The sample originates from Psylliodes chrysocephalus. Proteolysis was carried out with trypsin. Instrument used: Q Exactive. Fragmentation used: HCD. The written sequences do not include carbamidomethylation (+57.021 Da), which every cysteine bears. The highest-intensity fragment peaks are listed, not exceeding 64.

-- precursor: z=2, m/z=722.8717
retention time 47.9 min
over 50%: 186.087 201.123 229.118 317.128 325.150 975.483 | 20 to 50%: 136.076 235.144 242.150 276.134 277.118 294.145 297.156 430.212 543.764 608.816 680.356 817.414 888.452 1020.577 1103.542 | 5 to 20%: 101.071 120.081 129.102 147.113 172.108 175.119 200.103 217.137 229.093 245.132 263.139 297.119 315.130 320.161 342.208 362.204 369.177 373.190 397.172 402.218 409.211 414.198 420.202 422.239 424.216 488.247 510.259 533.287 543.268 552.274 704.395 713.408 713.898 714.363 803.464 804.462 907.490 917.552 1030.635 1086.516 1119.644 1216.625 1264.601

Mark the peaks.
imm(Q) 101.071; imm(F) 120.081; y1 175.119; a2 201.123; b2 229.118; y6++ 409.211; y3 420.202; y8++ 488.247; y4 533.287; y9-H2O++ 543.268; y9-NH3++ 543.764; y9++ 552.274; y10++ 608.816; y5 680.356; precursor-NH3++ 714.363; y6 817.414; y7 888.452; y8 975.483; y9-NH3 1086.516; y9 1103.542; y10 1216.625

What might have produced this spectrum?
1) DIIQSAHFLNMR | 0.99
Probable co-eluting peptide: QADVIIVAGTLTNK (2+, m/z 721.91): y1 147.113; b2 200.103; b3 315.130; y3 362.204; b4 414.198; y7 704.395; y8 803.464